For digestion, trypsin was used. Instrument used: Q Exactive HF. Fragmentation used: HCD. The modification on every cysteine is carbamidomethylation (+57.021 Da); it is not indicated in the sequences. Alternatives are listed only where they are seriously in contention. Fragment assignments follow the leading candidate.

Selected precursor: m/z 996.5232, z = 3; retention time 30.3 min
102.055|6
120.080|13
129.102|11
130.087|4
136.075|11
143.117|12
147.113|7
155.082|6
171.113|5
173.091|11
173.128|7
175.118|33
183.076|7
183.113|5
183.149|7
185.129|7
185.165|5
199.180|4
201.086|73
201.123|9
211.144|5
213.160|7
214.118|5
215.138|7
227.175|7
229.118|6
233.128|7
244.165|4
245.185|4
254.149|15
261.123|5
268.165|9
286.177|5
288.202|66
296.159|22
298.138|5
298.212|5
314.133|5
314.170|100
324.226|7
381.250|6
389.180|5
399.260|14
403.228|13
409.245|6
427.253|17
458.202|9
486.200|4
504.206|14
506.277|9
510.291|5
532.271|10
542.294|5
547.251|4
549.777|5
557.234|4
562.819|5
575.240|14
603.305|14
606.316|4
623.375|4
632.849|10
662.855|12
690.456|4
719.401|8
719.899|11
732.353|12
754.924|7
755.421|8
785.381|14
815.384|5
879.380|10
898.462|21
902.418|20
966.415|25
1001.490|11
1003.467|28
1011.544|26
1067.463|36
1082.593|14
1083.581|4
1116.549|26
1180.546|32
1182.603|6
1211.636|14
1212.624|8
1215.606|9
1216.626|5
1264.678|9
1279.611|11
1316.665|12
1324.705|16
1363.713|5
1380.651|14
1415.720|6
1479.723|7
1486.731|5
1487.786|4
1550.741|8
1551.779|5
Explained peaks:
- 175.12: y1 +R
- 288.20: y2 +L
- 403.23: y3 +D
- 532.27: y4 +E
- 603.31: y5 +A
- 732.35: y6 +E
- 879.38: y7 +M(+15.99)
- 966.42: y8 +S
- 1067.46: y9 +T
- 1180.55: y10 +L
- 1279.61: y11 +V
- 1380.65: y12 +T
- 1479.72: y13 +V
- 201.09: b2 +EA
- 314.17: b3 +L
- 427.25: b4 +L
- 1001.49: b10
- 1211.64: b12 +PL
- 1324.71: b13 +L
- 815.38: y7-CH4SO
- 902.42: y8-CH4SO
- 1003.47: y9-CH4SO
- 1116.55: y10-CH4SO
- 1316.67: y12-CH4SO
- 183.08: b2-H2O
- 296.16: b3-H2O
- 409.25: b4-H2O
- 102.06: a1
- 173.09: a2
- 286.18: a3
- 399.26: a4
- 143.12: int. AV-CO
- 171.11: int. AV
- 173.13: int. VT-CO
- 183.11: int. VT-H2O
- 183.15: int. LP-CO
- 185.13: int. AL
- 185.17: int. VL-CO
- 199.18: int. LL-CO
- 201.12: int. VT
- 211.14: int. LP
- 213.16: int. VL
- 215.14: int. LT
- 227.18: int. LL
- 229.12: int. DL
- 233.13: int. PY-CO
- 261.12: int. PY
- 298.21: int. ALL
- 324.23: int. LLP
- 389.18: int. PYGA
- 504.21: int. PYGAD
- 575.24: int. PYGADA
- 136.08: immonium Y
Possible peptides:
1) EALLPYGADAPLLIAVTVLTSM(+15.99)EAEDLR, 99%
PTMs: oxidation on M22
Matched intensity: 70%
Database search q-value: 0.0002